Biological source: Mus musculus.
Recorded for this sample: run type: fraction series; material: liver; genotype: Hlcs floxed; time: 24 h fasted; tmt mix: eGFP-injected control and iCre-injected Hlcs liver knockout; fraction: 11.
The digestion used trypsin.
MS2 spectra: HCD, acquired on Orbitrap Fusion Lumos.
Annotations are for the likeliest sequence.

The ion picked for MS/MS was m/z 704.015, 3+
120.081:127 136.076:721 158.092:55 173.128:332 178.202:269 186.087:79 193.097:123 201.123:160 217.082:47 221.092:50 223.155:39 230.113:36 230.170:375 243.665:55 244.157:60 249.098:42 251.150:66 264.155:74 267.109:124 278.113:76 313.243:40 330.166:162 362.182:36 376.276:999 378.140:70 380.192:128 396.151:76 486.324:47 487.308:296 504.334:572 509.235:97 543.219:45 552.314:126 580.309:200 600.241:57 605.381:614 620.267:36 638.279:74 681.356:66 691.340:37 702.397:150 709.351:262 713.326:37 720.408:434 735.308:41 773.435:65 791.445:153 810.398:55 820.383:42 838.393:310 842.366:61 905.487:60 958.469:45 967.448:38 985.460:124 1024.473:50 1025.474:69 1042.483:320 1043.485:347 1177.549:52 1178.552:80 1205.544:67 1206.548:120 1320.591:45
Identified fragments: 120.081: F immonium, 136.076: Y immonium, 158.092: internal-NA-CO, 173.128: a2, 186.087: internal-NA, 193.097: internal-GY-CO, 201.123: b2, 217.082: internal-DT, 221.092: internal-GY, 223.155: internal-LH-CO, 230.113: internal-TQ, 230.170: tag ion, 244.157: y2-NH3 2+, 249.098: internal-HE-H2O, 251.150: internal-LH, 267.109: internal-HE, 278.113: internal-YN, 330.166: b3, 362.182: internal-ELH-H2O, 376.276: y1, 378.140: internal-HEE-H2O, 380.192: internal-ELH, 396.151: internal-HEE, 486.324: y2-H2O, 487.308: y2-NH3, 504.334: y2, 509.235: internal-ELHE, 543.219: internal-HEEF, 552.314: a5, 580.309: b5, 605.381: y3, 681.356: a6, 691.340: b6-H2O, 702.397: y4-H2O, 709.351: b6, 720.408: y4, 773.435: y5-H2O, 791.445: y5, 810.398: a7, 820.383: b7-H2O, 838.393: b7, 905.487: y6, 967.448: b8-H2O, 985.460: b8, 1024.473: b9-H2O, 1042.483: b9, 1043.485: b9 isotope, 1177.549: a10, 1205.544: b10
Ranking:
* SLELHEEFGYNADTQK(tmt), probability 99%
Mods: a TMT 6/10/11-plex tag on K16
Monoisotopic mass: 2109.0218 Da
Matched intensity: 89%